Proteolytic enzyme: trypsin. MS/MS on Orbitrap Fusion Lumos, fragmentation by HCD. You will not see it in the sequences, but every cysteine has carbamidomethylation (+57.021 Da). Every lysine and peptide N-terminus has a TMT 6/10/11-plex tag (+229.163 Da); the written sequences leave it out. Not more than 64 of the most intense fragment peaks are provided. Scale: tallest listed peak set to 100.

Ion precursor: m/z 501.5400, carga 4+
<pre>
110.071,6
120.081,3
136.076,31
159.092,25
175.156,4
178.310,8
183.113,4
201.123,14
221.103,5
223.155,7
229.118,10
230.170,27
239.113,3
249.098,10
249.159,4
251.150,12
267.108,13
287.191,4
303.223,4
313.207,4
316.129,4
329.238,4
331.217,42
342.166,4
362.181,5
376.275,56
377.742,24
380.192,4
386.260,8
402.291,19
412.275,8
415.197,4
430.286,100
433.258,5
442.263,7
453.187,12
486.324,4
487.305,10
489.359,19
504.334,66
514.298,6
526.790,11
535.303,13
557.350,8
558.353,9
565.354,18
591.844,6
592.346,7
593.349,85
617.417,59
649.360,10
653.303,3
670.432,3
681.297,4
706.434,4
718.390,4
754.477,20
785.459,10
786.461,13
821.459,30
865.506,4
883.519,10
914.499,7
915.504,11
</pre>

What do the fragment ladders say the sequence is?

The uncharged mass of the precursor at m/z 501.5400 (4+) is 2002.131 Da.

The y ions, taken from the C-terminus, build up from water plus a proton (19.018):
y1 376.275: +357.257 = K(+229.16)
y2 504.334: +128.059 = Q
y3 617.417: +113.083 = L/I
y4 754.477: +137.060 = H
y5 883.519: +129.042 = E
Difference between MH+ and the last y ion: 1119.62 = a gap that this step does not resolve

b ions: N-terminus first, starting mass one proton (1.007):
b1 331.217: +330.210 = T with the terminal +229.16
b2 430.286: +99.069 = V
b3 593.349: +163.063 = Y
b4 706.434: +113.085 = L/I
b5 821.459: +115.025 = D

Between the cleavages of b 821.459 and y 883.519, by the precursor mass: 299.17 = a gap that could be L/I + W

So far the sequence reads TVYLD[299.17 Da]EHLQK, with masses in place of the unread parts. Mass does not tell L from I, so L stands for either.

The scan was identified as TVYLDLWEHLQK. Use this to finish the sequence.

299.17 Da is LW, whose residues add up to 299.163.
Its calculated mass is 2002.129 Da, and the precursor gives 2002.131.

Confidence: 99%
What each peak is: 376.275 is y1, 504.334 is y2, 617.417 is y3, 754.477 is y4, 377.742 is y4++, 883.519 is y5, 442.263 is y5++, 535.303 is y6++, 591.844 is y7++, 649.360 is y8++, 331.217 is b1, 430.286 is b2, 593.349 is b3, 706.434 is b4, 821.459 is b5, 486.324 is y2-H2O, 487.305 is y2-NH3, 865.506 is y5-H2O, 433.258 is y5-H2O++, 526.790 is y6-NH3++, 412.275 is b2-H2O, 303.223 is a1, 402.291 is a2, 565.354 is a3, 201.123 is int(LD-CO), 223.155 is int(HL-CO), 229.118 is int(LD), 239.113 is int(EH-CO), 249.098 is int(EH-H2O), 251.150 is int(HL), 267.108 is int(EH), 316.129 is int(WE), 362.181 is int(EHL-H2O), 380.192 is int(EHL), 415.197 is int(DLW), 453.187 is int(WEH), 110.071 is Imm-H, 136.076 is Imm-Y, 159.092 is Imm-W, 230.170 is whole tag, 592.346 is y7++ isotope